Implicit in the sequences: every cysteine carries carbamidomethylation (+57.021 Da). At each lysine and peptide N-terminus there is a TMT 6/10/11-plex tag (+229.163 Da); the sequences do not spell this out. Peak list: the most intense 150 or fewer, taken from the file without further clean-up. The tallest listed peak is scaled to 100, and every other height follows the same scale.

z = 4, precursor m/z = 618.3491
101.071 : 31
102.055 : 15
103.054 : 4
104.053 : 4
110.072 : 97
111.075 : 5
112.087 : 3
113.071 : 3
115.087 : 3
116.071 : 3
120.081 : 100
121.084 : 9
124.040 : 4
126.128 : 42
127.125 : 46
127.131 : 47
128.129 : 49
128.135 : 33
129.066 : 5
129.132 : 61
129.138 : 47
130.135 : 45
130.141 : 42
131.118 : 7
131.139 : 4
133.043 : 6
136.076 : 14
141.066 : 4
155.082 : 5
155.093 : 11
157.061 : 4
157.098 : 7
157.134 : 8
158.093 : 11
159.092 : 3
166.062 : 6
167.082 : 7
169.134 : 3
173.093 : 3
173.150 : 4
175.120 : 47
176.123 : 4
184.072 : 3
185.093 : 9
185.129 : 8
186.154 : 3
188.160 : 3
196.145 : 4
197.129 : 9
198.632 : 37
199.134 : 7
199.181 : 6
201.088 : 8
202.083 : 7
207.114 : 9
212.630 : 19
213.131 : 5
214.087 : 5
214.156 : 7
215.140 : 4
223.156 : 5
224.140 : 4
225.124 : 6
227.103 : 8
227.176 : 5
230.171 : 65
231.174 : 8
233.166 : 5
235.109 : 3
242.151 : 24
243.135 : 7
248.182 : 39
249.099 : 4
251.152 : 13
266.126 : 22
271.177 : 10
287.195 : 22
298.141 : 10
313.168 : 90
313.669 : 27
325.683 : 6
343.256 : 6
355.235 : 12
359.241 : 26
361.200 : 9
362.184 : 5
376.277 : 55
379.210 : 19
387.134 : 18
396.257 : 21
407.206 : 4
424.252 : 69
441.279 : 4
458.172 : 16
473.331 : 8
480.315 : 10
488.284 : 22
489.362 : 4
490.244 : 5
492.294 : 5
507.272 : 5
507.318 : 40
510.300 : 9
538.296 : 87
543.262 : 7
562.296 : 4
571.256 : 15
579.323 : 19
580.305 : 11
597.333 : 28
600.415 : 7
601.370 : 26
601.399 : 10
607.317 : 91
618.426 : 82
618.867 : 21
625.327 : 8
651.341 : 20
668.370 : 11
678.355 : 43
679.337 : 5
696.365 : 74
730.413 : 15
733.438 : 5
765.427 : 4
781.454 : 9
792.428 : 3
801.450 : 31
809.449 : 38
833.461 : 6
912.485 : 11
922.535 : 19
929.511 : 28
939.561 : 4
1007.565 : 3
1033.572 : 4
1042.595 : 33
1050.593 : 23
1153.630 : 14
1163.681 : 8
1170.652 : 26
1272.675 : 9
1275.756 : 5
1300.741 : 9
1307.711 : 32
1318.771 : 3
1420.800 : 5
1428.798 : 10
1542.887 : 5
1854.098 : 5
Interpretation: GHNSALLQIHQLQAELEALR
Confidence in the match: very strong
Not ruled out: none
Mods: only the fixed ones; Mass error: +0.7 ppm; Matched intensity: 70%; Cleavages seen: 18 of 19; Protein: Golgin subfamily A member 1 (GOLGA1, Q92805); Protein positions: 534-553; Species: Homo sapiens; Observed mass: 2469.367 Da
Ion assignments: y1 at 175.120; y3 at 359.241; y4 at 488.284; y5 at 601.370; y6 at 730.413; y7 at 801.450; y8 at 929.511; y9 at 1042.595; y10 at 1170.652; y11 at 1307.711; y12 at 1420.800; b1 at 287.195; b2 at 424.252; b2 2+ at 212.630; b3 at 538.296; b4 at 625.327; b4 2+ at 313.168; b5 at 696.365; b6 at 809.449; b7 at 922.535; b8 at 1050.593; b9 at 1163.681; b10 at 1300.741; b11 at 1428.798; y1-NH3 at 158.093; y2-NH3 at 271.177; y8-NH3 at 912.485; y10-NH3 at 1153.630; b4-H2O at 607.317; b5-H2O at 678.355; b5-NH3 at 679.337; b6-NH3 at 792.428; b8-NH3 at 1033.572; a2 at 396.257; a3 at 510.300; a4 at 597.333; a5 at 668.370; a6 at 781.454; AL-CO internal at 157.134; AE-CO internal at 173.093; NS-H2O internal at 184.072; AL internal at 185.129; LL-CO internal at 199.181; AE internal at 201.088; NS internal at 202.083; LQ-CO internal at 214.156; EL-CO internal at 215.140; IH-CO internal at 223.156; EL-H2O internal at 225.124; LL internal at 227.176; LQ internal at 242.151; EL internal at 243.135; IH internal at 251.152; HQ internal at 266.126; LLQ internal at 355.235; QIH internal at 379.210; LQIH internal at 492.294; QIHQ internal at 507.272; immonium Q at 101.071; immonium E at 102.055; immonium H at 110.072; immonium R-NH3 at 112.087; intact tag at 230.171; reporter ion at 126.128; reporter ion at 127.125; reporter ion at 127.131; reporter ion at 128.129; reporter ion at 128.135; reporter ion at 129.132; reporter ion at 129.138; reporter ion at 130.135; reporter ion at 130.141; reporter ion at 131.139; immonium H iso1 at 111.075; y1 iso1 at 176.123; b2 2+ iso1 at 213.131; intact tag iso1 at 231.174; b4 2+ iso1 at 313.669

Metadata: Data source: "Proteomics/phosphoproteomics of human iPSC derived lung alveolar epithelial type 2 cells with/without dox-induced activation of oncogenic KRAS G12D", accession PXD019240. The sample was taken from Homo sapiens. Digestion enzyme: trypsin. Which instrument? Q Exactive HF-X. Peaks come from MaxQuant's processed lists, in which most multiply charged fragments are given as 1+.